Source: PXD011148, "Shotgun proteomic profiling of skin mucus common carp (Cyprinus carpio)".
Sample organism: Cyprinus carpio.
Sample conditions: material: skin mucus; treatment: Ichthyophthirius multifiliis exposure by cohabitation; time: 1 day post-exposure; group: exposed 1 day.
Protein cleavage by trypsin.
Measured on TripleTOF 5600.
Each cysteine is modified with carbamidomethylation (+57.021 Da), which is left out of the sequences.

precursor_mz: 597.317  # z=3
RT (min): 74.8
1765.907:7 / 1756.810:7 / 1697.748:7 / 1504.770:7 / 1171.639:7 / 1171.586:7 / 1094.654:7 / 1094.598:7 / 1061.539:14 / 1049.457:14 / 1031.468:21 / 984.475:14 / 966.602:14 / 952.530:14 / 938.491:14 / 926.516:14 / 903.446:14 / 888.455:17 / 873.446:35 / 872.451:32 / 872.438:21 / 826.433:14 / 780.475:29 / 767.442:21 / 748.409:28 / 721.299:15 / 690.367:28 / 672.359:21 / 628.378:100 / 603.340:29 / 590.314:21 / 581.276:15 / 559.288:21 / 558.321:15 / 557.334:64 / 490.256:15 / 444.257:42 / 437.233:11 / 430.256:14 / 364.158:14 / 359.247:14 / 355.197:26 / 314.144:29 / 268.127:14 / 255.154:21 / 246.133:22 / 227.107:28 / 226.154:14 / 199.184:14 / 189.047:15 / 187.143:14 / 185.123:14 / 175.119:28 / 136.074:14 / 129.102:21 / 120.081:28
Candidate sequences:
1. AGGQIMTFDQLALTAPR	strong, 90%
Elemental formula: C78H128N22O24S | Calculated monoisotopic mass: 1788.9193 Da | Backbone bonds with an ion: 6 of 16 | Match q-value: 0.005 | Neutral mass: 1788.929 Da | Stretches of unproven order: A1-Q4, I5-Q10, T14-P16
Fragment assignments:
y6 628.378
y5 557.334
y4 444.257
b4 314.144
F immonium 120.081
y1 175.119
b10-H2O 1031.468
b10 1049.457